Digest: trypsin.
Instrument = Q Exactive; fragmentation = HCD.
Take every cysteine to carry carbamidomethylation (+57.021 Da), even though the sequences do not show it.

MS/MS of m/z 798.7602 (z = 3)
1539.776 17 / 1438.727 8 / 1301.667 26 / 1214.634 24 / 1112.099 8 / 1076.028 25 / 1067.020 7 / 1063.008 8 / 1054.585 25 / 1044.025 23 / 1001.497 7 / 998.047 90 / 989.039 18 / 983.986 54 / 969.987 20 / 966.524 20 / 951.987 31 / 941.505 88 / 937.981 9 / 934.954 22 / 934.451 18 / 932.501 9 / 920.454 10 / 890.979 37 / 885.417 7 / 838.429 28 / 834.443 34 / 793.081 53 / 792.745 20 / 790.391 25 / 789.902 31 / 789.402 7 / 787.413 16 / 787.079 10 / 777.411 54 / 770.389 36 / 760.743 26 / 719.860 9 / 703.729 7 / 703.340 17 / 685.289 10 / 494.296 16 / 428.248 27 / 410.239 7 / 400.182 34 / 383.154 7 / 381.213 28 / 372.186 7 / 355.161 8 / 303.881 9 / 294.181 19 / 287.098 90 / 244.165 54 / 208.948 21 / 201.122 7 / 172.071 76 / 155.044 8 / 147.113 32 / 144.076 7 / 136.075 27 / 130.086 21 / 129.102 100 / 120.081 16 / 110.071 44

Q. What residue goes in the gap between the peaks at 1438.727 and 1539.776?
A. Here the gap is 101.049, a match for threonine (T) with its residue mass of 101.048.

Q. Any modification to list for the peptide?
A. No, none.

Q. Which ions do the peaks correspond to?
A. imm(H) (110.07), imm(F) (120.08), y1-H2O+ (129.10), y1-NH3+ (130.09), a2+ (144.08), y1+ (147.11), b2-NH3+ (155.04), b2+ (172.07), int. IS (201.12), b3+ (287.10), y2+ (294.18), a4+ (372.19), y3+ (381.21), b4-NH3+ (383.15), b4+ (400.18), b8++ (428.25), y4+ (494.30), y20+++ (760.74), y13++ (770.39), prec-NH3+++ (793.08), y14++ (834.44), y7+ (838.43), y15++ (890.98), y16-H2O++ (932.50), y16++ (941.51), y8+ (966.52), y17-H2O++ (989.04), y17++ (998.05), y18++ (1054.59), y19++ (1112.10), y10+ (1214.63), y11+ (1301.67), y12+ (1438.73), y13+ (1539.78)

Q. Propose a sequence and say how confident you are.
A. NGDILTLKTHSTFKNTEISFK
Estimated confidence: very strong
Runners-up: none